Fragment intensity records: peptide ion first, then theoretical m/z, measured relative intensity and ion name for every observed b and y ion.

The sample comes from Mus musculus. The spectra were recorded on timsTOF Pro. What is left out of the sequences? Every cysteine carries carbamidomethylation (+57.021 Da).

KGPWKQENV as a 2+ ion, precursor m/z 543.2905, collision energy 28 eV
  361.172 : 27 "y(3)"
  469.256 : 54 "b(4)"
  489.230 : 58 "y(4)"
  597.351 : 62 "b(5)"
  617.325 : 46 "y(5)"
  725.409 : 32 "b(6)"
  803.405 : 23 "y(6)"
  854.452 : 64 "b(7)"
  900.457 : 54 "y(7)"
  957.479 : 100 "y(8)"
  968.495 : 24 "b(8)"

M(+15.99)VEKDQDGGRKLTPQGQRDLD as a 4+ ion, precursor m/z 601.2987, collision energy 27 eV
  464.728 : 74 "y(8)^2"
  518.257 : 27 "y(4)"
  619.276 : 18 "b(5)"
  687.346 : 31 "b(12)^2"
  703.337 : 100 "y(6)"
  737.870 : 47 "b(13)^2"
  831.396 : 20 "y(7)"
  862.361 : 17 "b(7)"
  892.456 : 21 "y(16)^2"
  928.448 : 23 "y(8)"

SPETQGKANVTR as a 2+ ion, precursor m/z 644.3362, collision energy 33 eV
  314.135 : 45 "b(3)"
  415.182 : 32 "b(4)"
  489.278 : 14 "y(4)"
  543.241 : 29 "b(5)"
  560.315 : 100 "y(5)"
  688.410 : 39 "y(6)"
  745.432 : 41 "y(7)"
  799.394 : 45 "b(8)"
  873.490 : 36 "y(8)"
  913.437 : 45 "b(9)"
  974.538 : 16 "y(9)"
  1012.506 : 14 "b(10)"
  1103.580 : 17 "y(10)"

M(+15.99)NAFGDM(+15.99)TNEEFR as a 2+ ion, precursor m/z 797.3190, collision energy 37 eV
  322.187 : 93 "y(2)"
  333.123 : 81 "b(3)"
  451.230 : 30 "y(3)"
  480.191 : 70 "b(4)"
  537.213 : 61 "b(5)"
  580.273 : 100 "y(4)"
  652.240 : 28 "b(6)"
  694.315 : 39 "y(5)"
  795.363 : 95 "y(6)"
  799.275 : 47 "b(7)"
  942.399 : 18 "y(7)"
  1057.426 : 46 "y(8)"

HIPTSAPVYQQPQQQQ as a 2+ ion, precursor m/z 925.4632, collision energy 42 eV
  403.194 : 47 "y(3)"
  536.283 : 36 "b(5)"
  607.320 : 57 "b(6)"
  628.305 : 100 "y(5)"
  756.364 : 20 "y(6)"
  803.441 : 21 "b(8)"
  884.422 : 66 "y(7)"
  966.504 : 50 "b(9)"
  1094.563 : 45 "b(10)"